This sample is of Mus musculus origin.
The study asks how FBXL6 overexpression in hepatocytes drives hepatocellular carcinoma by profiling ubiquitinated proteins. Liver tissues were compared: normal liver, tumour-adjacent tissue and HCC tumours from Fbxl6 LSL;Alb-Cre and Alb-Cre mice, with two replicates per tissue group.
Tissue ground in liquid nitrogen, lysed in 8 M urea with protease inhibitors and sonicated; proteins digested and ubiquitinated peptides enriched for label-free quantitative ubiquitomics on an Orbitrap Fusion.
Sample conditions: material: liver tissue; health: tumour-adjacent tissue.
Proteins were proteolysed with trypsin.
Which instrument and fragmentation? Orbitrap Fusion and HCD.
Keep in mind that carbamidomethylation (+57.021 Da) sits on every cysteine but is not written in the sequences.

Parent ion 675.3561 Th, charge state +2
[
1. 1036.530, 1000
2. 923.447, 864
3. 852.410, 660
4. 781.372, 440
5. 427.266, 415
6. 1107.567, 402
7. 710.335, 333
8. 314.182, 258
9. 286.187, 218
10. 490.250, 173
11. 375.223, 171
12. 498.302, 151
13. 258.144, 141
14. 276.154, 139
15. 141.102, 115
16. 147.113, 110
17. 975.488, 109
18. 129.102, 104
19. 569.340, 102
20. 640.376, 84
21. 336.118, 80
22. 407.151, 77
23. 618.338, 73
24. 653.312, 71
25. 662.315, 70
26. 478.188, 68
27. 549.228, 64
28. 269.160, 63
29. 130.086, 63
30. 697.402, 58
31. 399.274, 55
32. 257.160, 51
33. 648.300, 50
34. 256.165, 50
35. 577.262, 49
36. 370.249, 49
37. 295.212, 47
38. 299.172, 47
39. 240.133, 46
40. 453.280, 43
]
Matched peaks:
ion	m/z
y1	147.11
y2	276.15
y3	375.22
y4	490.25
y5	653.31
y6	710.34
y7	781.37
y8	852.41
y9	923.45
y10	1036.53
y11	1107.57
b2	314.18
b3	427.27
b4	498.30
b5	569.34
b6	640.38
b7	697.40
b9	975.49
y1-H2O	129.10
y1-NH3	130.09
y2-H2O	258.14
a2	286.19
a3	399.27
int(ALA)	256.17
int(GYD)	336.12
Candidate: K(gg)ALAAAGYDVEK, confident, 99%
Theoretical neutral mass: 1348.6987 Da
Error: -0.8 ppm